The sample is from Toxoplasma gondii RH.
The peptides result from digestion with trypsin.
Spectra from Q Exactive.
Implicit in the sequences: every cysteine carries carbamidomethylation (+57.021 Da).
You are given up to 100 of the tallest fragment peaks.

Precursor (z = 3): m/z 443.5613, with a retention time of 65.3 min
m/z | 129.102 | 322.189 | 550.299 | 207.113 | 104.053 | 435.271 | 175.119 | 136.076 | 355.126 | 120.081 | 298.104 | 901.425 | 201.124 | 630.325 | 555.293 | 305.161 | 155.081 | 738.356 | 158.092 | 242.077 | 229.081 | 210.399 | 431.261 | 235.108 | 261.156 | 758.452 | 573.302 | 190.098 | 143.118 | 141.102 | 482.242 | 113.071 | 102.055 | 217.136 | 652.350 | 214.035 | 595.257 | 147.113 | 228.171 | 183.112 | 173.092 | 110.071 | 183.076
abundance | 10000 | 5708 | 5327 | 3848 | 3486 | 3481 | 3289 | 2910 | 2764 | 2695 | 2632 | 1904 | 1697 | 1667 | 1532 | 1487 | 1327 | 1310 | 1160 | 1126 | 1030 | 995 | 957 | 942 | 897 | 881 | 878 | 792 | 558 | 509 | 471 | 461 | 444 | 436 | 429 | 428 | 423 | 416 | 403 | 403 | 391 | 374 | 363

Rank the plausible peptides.
1. EAVKYGMDIFR (prob. 99%)

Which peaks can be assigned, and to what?
y1+ = 175.119; y2+ = 322.189; y3+ = 435.271; y4+ = 550.299; y6+ = 738.356; y7+ = 901.425; y1-NH3+ = 158.092; y2-NH3+ = 305.161; b2-H2O+ = 183.076; b5-H2O+ = 573.302; b6-H2O+ = 630.325; a1+ = 102.055; a2+ = 173.092; int VK = 228.171; imm M = 104.053; imm F = 120.081; imm Y = 136.076

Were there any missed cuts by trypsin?
No cut occurred after K4, so the count is 1.